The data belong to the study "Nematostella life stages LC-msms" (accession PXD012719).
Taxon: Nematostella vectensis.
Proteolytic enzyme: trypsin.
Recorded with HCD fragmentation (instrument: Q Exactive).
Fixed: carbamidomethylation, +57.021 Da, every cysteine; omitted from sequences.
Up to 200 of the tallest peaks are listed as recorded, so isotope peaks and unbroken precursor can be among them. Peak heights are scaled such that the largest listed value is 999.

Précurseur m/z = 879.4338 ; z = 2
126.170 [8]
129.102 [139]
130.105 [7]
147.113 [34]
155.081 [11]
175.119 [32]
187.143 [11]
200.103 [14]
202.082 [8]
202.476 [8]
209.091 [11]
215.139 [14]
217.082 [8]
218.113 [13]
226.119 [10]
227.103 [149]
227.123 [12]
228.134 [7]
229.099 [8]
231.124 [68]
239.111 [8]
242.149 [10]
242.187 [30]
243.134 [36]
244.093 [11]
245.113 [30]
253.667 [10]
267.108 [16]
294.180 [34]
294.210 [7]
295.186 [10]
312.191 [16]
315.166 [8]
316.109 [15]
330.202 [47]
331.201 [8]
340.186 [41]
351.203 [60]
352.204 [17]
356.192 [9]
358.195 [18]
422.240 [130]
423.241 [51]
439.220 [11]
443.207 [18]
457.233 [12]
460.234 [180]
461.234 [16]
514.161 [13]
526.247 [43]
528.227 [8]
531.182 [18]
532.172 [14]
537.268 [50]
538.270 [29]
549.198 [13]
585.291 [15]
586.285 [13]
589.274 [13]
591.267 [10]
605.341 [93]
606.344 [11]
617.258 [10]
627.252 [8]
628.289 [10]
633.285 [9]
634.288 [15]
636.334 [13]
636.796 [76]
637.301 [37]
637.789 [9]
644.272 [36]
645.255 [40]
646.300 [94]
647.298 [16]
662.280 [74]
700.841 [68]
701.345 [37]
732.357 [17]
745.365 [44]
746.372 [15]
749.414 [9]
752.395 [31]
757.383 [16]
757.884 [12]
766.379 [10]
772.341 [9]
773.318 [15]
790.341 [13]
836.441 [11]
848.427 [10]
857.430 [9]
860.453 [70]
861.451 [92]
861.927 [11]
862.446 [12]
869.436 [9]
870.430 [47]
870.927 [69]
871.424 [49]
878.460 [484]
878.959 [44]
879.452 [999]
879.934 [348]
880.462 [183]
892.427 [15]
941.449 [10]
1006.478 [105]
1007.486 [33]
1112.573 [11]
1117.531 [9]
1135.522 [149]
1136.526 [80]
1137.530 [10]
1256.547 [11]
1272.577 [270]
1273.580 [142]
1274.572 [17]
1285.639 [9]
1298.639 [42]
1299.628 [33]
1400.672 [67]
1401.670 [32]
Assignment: (+42.01)-TTIKHENFVGEPMGR (0.99)
Modified residues: acetylation on the N-terminus
Formula: C76H120N22O24S
Explained intensity: 39%
Protein: Barrier-to-autointegration factor 1 (NEMVEDRAFT_v1g195148, A7T0B6)
Residues: 2-16
Species: Nematostella vectensis
Neutral mass: 1756.853 Da
Stretches of unproven order: T1-T2, P12-G14
Assignments: [(175.119, "y_1"), (187.143, "int TI-CO"), (215.139, "int TI"), (227.103, "b_2-H2O"), (229.099, "int PM"), (242.187, "int IK"), (244.093, "int EN"), (245.113, "b_2"), (267.108, "int HE"), (330.202, "a_3"), (340.186, "b_3-H2O"), (358.195, "b_3"), (443.207, "y_4-NH3"), (460.234, "y_4"), (461.234, "y_4 isotope"), (589.274, "y_5"), (605.341, "b_5-H2O"), (606.344, "b_5-H2O isotope"), (628.289, "y_6-H2O"), (636.796, "y_11(2+)"), (637.301, "y_11(2+) isotope"), (646.300, "y_6"), (647.298, "y_6 isotope"), (700.841, "y_12(2+)"), (701.345, "y_12(2+) isotope"), (745.365, "y_7"), (746.372, "y_7 isotope"), (752.395, "b_6"), (757.383, "y_13(2+)"), (757.884, "y_13(2+) isotope"), (848.427, "b_7-H2O"), (870.430, "precursor-H2O(2+)"), (870.927, "precursor-NH3(2+)"), (871.424, "precursor-NH3(2+) isotope"), (892.427, "y_8"), (1006.478, "y_9"), (1007.486, "y_9 isotope"), (1112.573, "b_9"), (1135.522, "y_10"), (1136.526, "y_10 isotope"), (1137.530, "y_10 2nd isotope"), (1272.577, "y_11"), (1273.580, "y_11 isotope"), (1298.639, "b_11"), (1400.672, "y_12"), (1401.670, "y_12 isotope")]